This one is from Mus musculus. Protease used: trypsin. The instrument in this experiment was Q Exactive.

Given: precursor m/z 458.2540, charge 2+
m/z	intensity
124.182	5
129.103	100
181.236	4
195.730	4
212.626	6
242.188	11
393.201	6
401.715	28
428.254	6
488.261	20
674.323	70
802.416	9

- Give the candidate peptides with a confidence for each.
  LKE[Carbamidomethyl]NQAR 90%

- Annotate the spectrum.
  674.323 (y5); 401.715 (y6(2+)); 488.261 (y4); 242.188 (b2); 802.416 (y6); 393.201 (y6-NH3(2+)); 428.254 (b3)

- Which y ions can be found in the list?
  y4, y5 and y6.

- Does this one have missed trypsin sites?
  No cut occurred after K2, so the count is 1.

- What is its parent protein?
  Myosin-6 (Myh6, Q02566), residues 1110 to 1116.